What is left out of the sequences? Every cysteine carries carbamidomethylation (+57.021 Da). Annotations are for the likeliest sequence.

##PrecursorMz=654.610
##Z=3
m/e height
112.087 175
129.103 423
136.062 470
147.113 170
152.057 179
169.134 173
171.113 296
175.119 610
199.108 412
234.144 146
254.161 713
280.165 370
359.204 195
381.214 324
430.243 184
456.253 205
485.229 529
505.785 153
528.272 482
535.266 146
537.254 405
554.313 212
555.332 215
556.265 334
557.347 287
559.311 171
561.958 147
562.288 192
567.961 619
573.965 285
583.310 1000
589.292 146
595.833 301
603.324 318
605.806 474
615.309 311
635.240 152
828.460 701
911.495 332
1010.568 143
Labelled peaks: 175.119 = y1, 603.324 = y5, 615.309 = y10^2, 254.161 = b2, 583.310 = y10-64^2, 635.240 = b5-98, 112.087 = R-17 immonium
Leading candidate: RPS(ph)MT(ph)PPRM(ox)EPPYAR [highly likely, 90%]
Modified residues: phosphorylation on S3, phosphorylation on T5 and oxidation on M9
Chemical formula: C77H126N24O28P2S2
Calculated monoisotopic mass: 1960.8090 Da
Intensity explained: 25%
Taxon: Neurospora crassa
Precursor neutral mass: 1960.808 Da

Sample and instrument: The sample was obtained from Neurospora crassa. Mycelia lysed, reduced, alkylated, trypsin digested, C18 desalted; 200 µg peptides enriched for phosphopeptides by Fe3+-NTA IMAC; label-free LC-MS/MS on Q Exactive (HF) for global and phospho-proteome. The protease used was trypsin.